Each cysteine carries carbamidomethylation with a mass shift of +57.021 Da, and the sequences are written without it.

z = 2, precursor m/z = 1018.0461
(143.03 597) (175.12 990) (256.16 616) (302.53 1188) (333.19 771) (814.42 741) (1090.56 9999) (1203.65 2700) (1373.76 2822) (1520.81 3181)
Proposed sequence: TGLGWFGLLPSNAFGAIASR (prob. 0.90)
Monoisotopic mass: 2034.0687 Da
Mass error: +4.4 ppm
Backbone bonds with an ion: 6 of 19
Observed mass: 2034.078 Da
Peak labels:
- y1, 175.12
- AIA internal, 256.16
- y3, 333.19
- b8-H2O, 814.42
- y11, 1090.56
- y12, 1203.65
- y14, 1373.76
- y15, 1520.81

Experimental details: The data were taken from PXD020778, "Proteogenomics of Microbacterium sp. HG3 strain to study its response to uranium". The specimen is from Microbacterium sp. The digestion used trypsin. Tandem mass spectra were obtained on Q Exactive HF.